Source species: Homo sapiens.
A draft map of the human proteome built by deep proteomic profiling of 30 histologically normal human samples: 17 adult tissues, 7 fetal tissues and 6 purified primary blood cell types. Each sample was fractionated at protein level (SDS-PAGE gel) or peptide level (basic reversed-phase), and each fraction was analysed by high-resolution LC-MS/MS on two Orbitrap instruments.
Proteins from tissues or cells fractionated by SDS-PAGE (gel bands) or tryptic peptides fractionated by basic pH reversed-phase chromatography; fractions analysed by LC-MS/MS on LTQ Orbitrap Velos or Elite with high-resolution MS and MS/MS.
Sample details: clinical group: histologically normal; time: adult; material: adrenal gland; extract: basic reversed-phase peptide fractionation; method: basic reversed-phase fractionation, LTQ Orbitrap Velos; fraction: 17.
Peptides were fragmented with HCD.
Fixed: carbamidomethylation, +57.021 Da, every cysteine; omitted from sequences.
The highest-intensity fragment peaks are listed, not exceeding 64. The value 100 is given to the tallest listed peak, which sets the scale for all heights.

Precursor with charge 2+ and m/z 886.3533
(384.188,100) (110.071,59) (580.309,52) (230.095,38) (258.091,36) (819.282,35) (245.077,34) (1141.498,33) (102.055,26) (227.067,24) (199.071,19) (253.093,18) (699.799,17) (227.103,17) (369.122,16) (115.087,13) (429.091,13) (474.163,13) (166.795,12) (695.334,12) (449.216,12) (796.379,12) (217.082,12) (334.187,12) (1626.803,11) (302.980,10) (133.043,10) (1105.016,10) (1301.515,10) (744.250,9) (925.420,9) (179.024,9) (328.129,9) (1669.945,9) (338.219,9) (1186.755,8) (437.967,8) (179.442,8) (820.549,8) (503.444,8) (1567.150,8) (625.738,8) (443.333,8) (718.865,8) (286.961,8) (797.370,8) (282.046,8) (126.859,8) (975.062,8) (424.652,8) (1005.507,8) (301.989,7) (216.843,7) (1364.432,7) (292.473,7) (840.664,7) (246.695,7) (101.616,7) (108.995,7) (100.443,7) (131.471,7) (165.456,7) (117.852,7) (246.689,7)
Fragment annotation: [(384.188, "y3"), (580.309, "y5"), (695.334, "y6"), (796.379, "y7"), (925.420, "y8"), (1141.498, "y10"), (1301.515, "y11"), (699.799, "y12²⁺"), (245.077, "b2"), (227.067, "b2-H2O"), (102.055, "a1"), (217.082, "a2"), (227.103, "EP internal"), (230.095, "PC-CO internal"), (253.093, "HD internal"), (258.091, "PC internal"), (334.187, "PVH internal"), (449.216, "DPVH internal"), (474.163, "EPCS internal"), (110.071, "immonium H"), (133.043, "immonium C(cam)")]
ID: EDEPCSEETDPVHDL (0.99)
Modifications: only the fixed ones; Molecular formula: C71H106N18O33S; Theoretical neutral mass: 1770.6890 Da; Mass error: +1.7 ppm; Matched intensity: 58%; Taxon: Homo sapiens; Neutral mass: 1770.692 Da; Order taken from the database: E1-D2, S6-E7, P11-V12, H13-L15